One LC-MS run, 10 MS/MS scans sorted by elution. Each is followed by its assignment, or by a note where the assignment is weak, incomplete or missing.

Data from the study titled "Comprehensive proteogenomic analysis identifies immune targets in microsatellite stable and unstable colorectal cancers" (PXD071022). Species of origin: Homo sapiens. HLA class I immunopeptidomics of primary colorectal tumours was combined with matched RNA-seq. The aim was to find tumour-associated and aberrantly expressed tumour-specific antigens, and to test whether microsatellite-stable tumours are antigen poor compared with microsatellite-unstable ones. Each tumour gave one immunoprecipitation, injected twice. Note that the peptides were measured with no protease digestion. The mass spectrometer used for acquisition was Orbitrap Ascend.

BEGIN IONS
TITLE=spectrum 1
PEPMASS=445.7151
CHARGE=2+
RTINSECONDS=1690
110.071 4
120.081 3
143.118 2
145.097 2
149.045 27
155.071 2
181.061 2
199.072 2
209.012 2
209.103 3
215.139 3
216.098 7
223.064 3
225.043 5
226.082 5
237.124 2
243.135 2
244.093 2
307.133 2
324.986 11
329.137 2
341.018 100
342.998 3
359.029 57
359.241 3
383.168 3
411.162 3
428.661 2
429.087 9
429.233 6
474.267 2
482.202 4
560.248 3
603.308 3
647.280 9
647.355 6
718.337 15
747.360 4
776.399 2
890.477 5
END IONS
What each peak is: 145.097 is a2, 359.241 is y3, 474.267 is y4, 603.308 is y5, 718.337 is y6
Matches:
1. ATDEDARL, probability 70%
2. TADEARDL, probability 20%
The evidence is split between these peptides.

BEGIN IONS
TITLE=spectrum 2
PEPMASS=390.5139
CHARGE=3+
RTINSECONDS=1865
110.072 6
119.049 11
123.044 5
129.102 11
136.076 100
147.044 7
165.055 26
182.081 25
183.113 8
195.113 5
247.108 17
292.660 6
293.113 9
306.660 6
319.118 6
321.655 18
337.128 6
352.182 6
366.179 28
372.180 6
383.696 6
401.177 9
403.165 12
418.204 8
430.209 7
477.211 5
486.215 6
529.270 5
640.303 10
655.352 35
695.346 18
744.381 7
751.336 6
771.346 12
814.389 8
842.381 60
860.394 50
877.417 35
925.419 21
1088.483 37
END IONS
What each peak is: 136.076 is Y immonium, 182.081 is y1, 293.113 is y2-NH3, 321.655 is b5-H2O^2, 366.179 is b6^2, 401.177 is b3, 486.215 is b8-NH3^2, 529.270 is b4, 751.336 is y6-H2O, 842.381 is b7-H2O, 860.394 is b7
Matches:
1. DERKMAEQY, probability 99%

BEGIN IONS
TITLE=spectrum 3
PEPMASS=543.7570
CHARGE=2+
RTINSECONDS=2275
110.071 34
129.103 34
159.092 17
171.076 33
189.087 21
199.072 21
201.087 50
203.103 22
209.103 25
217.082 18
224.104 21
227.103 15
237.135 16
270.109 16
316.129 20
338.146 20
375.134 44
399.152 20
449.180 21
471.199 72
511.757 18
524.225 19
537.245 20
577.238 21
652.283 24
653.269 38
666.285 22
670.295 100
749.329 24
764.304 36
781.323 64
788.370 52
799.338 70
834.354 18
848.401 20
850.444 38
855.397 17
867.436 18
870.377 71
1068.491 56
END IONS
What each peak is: 110.071 is H immonium, 159.092 is W immonium, 511.757 is p-CH4SO^2, 537.245 is y4, 652.283 is y5, 749.329 is y6, 848.401 is y7
Matches:
1. HTVPDM(+15.99)GKW, probability 90%

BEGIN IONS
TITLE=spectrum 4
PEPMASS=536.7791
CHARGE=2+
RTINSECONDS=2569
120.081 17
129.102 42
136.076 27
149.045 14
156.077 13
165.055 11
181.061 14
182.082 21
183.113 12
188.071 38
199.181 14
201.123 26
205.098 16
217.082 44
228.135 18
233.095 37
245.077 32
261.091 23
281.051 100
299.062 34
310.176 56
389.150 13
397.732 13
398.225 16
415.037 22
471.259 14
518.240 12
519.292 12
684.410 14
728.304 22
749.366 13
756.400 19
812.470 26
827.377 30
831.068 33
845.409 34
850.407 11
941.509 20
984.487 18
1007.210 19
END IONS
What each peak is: 120.081 is F immonium, 136.076 is Y immonium, 182.082 is y1, 233.095 is a2, 261.091 is b2, 310.176 is y2, 389.150 is b3, 398.225 is y6-NH3^2, 471.259 is y7^2, 684.410 is y5, 812.470 is y6, 941.509 is y7
Matches:
1. MEQFVKKY, probability 99%

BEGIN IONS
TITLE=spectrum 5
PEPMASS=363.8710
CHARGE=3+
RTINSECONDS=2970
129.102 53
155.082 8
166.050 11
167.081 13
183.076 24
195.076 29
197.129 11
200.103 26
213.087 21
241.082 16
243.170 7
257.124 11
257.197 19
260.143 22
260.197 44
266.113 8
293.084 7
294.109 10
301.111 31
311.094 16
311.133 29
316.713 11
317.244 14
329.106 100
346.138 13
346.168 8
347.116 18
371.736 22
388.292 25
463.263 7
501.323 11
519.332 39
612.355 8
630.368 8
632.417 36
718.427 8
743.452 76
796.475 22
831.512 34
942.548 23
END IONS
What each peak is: 129.102 is y1-H2O, 183.076 is b2-NH3, 200.103 is b2, 243.170 is y2-NH3, 260.197 is y2, 311.133 is b3-H2O, 316.713 is y5^2, 388.292 is y3, 501.323 is y4-H2O, 519.332 is y4, 632.417 is y5, 743.452 is y6-H2O
Matches:
1. AQEEIMKLK, probability 65%
2. QAEEIMKLK, probability 15%
3. EEAQIMKKL, probability 5%
The evidence is split between these peptides.

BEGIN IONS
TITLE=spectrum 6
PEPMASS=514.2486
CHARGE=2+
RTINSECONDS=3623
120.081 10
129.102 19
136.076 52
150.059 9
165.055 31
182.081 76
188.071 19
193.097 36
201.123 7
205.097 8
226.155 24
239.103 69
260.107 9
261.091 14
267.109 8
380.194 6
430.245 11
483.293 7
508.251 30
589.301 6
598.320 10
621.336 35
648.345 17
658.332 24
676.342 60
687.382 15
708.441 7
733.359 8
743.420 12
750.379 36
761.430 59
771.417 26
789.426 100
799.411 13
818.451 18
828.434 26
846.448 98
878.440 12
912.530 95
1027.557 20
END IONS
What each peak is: 150.059 is y1, 260.107 is y2-H2O, 261.091 is y2-NH3, 267.109 is b2, 380.194 is b3, 508.251 is b4, 621.336 is b5, 733.359 is b6-NH3, 750.379 is b6, 878.440 is b7
Matches:
1. HELQLEQM, probability 90%

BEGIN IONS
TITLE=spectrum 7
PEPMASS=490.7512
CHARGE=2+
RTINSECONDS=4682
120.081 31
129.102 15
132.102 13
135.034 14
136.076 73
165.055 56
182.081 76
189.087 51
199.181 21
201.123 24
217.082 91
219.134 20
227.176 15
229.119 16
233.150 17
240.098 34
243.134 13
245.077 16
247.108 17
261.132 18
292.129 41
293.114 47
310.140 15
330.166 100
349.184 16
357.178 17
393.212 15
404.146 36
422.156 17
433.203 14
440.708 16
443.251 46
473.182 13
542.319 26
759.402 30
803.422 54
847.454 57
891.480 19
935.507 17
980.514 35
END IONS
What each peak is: 136.076 is Y immonium, 182.081 is y1, 189.087 is a2, 199.181 is internal-LL-CO, 201.123 is internal-VE-CO, 217.082 is b2, 227.176 is internal-LL, 229.119 is internal-VE, 243.134 is internal-EL, 292.129 is y2-H2O, 293.114 is y2-NH3, 310.140 is y2, 330.166 is b3, 357.178 is internal-VEQ, 422.156 is y3-NH3, 443.251 is b4, 542.319 is b5
Matches:
1. SELLVEQY, probability 99%

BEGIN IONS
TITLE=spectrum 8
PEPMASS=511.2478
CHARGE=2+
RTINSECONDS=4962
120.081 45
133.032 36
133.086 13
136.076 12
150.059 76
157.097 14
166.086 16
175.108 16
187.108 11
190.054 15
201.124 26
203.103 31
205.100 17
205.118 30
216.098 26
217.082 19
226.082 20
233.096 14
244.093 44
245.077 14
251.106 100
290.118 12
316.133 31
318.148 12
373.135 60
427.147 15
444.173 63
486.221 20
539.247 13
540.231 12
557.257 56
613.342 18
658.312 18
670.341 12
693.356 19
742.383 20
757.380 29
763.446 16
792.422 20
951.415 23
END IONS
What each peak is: 150.059 is y1, 175.108 is internal-TT-CO, 203.103 is internal-TT, 216.098 is a2, 226.082 is b2-H2O, 233.096 is y2-H2O, 244.093 is b2, 251.106 is y2, 373.135 is b3, 427.147 is b4-NH3, 444.173 is b4, 539.247 is b5-H2O, 540.231 is b5-NH3, 557.257 is b5, 670.341 is b6
Matches:
1. NEEALLTTM, probability 99%

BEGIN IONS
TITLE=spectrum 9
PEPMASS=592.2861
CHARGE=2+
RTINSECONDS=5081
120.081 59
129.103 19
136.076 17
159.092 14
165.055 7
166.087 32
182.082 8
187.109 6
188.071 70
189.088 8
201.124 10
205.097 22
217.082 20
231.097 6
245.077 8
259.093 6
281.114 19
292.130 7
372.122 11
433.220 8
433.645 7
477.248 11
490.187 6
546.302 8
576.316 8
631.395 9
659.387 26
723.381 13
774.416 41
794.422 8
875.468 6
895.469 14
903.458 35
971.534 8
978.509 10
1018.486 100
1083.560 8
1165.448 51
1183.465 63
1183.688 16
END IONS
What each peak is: 120.081 is F immonium, 166.087 is y1, 217.082 is internal-DE-CO, 245.077 is internal-DE, 281.114 is y2, 433.220 is b3, 546.302 is b4, 631.395 is a5, 659.387 is b5, 774.416 is b6, 875.468 is a7, 903.458 is b7, 1018.486 is b8
Matches:
1. FERIIDEDF, probability 99%

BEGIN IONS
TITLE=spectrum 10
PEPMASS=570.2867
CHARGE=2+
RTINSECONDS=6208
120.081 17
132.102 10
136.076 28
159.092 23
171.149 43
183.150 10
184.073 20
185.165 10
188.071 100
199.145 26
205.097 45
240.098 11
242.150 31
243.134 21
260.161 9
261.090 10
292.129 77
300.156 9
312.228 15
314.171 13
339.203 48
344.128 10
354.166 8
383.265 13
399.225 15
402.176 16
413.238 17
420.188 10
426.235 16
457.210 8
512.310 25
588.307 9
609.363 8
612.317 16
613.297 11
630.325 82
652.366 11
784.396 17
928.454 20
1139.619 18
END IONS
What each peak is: 132.102 is y1, 136.076 is Y immonium, 242.150 is y2-H2O, 243.134 is y2-NH3, 260.161 is y2, 261.090 is b2, 344.128 is b3-H2O, 457.210 is b4-H2O, 588.307 is b5
Matches:
1. METLLYEQL, probability 90%